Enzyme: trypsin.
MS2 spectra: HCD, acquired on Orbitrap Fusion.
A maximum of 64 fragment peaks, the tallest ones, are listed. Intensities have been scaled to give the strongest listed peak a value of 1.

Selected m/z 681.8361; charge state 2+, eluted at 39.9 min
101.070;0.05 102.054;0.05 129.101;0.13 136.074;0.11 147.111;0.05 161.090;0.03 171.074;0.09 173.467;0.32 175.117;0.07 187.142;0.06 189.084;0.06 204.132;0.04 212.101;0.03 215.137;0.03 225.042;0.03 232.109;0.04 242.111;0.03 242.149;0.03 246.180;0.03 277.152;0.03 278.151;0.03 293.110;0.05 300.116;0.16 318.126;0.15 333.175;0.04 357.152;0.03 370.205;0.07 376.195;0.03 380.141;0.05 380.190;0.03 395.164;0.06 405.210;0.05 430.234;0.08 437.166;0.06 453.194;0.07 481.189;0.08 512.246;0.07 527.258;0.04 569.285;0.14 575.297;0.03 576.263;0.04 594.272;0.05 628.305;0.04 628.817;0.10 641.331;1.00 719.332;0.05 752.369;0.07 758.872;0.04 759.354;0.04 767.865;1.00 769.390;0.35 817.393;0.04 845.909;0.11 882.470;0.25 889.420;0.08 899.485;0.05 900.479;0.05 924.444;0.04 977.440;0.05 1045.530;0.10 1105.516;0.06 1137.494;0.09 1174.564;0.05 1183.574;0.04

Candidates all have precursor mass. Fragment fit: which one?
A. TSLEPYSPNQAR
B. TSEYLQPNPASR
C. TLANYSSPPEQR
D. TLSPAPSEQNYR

B

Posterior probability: 0.99
Fragment assignments: imm Q 101.07 | imm E 102.05 | imm Y 136.07 | a2 161.09 | b2-H2O 171.07 | y1 175.12 | b2 189.08 | int. PN 212.10 | int. LQ 242.15 | int. YL 277.15 | int. EY 293.11 | b3-H2O 300.12 | b3 318.13 | y7-H2O++ 376.20 | int. SEY 380.14 | int. PNPA 380.19 | int. YLQ 405.21 | y4 430.23 | a4 453.19 | b4 481.19 | y5-NH3 527.26 | b5-H2O 576.26 | b5 594.27 | y6 641.33 | y7-NH3 752.37 | y7 769.39 | y8 882.47 | y9 1045.53 | y10 1174.56